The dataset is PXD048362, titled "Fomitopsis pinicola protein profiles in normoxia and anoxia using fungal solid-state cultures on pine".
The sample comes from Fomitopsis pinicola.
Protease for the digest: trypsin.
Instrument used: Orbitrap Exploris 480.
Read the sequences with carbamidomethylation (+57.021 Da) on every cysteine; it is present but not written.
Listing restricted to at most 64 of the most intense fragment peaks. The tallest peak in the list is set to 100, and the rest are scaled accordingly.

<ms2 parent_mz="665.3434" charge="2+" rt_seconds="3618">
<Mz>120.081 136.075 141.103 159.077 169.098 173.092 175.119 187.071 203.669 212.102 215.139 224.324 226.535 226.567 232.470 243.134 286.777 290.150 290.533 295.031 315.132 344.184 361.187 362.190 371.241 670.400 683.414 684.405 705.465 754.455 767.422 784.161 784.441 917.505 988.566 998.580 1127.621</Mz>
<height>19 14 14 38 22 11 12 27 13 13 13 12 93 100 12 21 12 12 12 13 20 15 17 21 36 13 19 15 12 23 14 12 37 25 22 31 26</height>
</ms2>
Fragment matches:
- y1, 175.119
- y6, 683.414
- y7, 754.455
- y8, 917.505
- y9, 988.566
- immonium Y, 136.075
Peptide matches:
1) DEPAYAAVQLPR - 90%
Elemental formula: C59H92N16O19
Cleavages seen: 5 of 11
Stretches of unproven order: D1-P3, A7-P11